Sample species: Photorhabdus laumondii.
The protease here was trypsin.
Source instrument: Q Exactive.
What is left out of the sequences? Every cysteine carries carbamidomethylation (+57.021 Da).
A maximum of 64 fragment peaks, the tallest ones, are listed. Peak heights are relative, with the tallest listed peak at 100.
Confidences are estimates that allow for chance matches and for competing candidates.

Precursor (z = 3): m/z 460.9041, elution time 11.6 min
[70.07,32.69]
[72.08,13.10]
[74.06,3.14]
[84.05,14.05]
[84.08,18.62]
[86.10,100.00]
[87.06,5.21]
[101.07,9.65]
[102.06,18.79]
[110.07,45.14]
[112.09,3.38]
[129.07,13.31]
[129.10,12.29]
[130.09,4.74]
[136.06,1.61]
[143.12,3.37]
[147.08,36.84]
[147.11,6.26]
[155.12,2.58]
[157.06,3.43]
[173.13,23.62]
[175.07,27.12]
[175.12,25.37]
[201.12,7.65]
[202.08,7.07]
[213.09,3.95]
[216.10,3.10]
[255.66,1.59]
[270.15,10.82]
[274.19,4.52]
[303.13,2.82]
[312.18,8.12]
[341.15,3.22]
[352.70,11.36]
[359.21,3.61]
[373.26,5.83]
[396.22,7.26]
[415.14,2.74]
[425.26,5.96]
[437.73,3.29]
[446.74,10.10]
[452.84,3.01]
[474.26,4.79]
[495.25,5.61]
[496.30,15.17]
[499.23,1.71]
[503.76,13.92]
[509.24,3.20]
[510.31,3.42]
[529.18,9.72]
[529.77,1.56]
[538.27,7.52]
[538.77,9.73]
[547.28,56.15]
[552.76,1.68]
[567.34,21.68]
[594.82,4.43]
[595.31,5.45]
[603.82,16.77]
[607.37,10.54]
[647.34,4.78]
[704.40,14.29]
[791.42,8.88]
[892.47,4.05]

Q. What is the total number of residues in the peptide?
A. It contains 13 residues.

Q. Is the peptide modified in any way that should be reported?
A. Negative.

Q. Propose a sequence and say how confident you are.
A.
1) SSLSNTSHAAIHR [0.99]

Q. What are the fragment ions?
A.
175.12	y(1)
312.18	y(2)
425.26	y(3)
496.30	y(4)
567.34	y(5)
704.40	y(6)
352.70	y(6)++
791.42	y(7)
396.22	y(7)++
892.47	y(8)
446.74	y(8)++
503.76	y(9)++
547.28	y(10)++
647.34	y(12)++
175.07	b(2)
437.73	y(8)-H2O++
495.25	y(9)-NH3++
538.27	y(10)-H2O++
538.77	y(10)-NH3++
594.82	y(11)-H2O++
595.31	y(11)-NH3++
157.06	b(2)-H2O
270.15	b(3)-H2O
147.08	a(2)
173.13	int(SL-CO)
201.12	int(SL)
202.08	int(SN)
216.10	int(NT)
303.13	int(SNT)
74.06	imm T
86.10	imm L/I
87.06	imm N
110.07	imm H
112.09	imm R-NH3